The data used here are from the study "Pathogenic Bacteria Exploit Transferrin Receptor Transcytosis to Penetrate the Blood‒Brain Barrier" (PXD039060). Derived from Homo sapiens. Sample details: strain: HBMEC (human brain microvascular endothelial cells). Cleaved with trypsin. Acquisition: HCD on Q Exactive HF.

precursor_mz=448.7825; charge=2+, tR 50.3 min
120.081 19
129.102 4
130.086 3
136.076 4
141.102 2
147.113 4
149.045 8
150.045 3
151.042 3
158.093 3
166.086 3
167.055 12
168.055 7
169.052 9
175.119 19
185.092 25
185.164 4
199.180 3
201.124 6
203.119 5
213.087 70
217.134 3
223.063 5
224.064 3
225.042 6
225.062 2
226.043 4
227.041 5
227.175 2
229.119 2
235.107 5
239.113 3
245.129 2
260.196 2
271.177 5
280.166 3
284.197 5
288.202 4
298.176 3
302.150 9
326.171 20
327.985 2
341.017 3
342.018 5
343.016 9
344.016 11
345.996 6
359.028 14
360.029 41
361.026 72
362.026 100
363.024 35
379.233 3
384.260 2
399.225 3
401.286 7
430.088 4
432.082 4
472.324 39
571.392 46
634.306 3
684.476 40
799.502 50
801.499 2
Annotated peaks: 175.119: y1 +R, 288.202: y2 +L, 401.286: y3 +L, 472.324: y4 +A, 571.392: y5 +V, 684.476: y6 +I, 799.502: y7 +D, 213.087: b2 +PD, 326.171: b3 +I, 158.093: y1-NH3, 271.177: y2-NH3, 384.260: y3-NH3, 185.092: a2, 298.176: a3, 199.180: internal LL-CO, 201.124: internal DI-CO, 227.175: internal LL, 229.119: internal DI, 284.197: internal IVA, 399.225: internal DIVA
Possible identities:
* PDIVALLR [secure]
Chemical formula: C41H73N11O11 | Calculated mass: 895.5491 Da | Precursor mass error: +1.5 ppm | Intensity explained: 44% | Neutral mass: 895.550 Da | Order taken from the database: none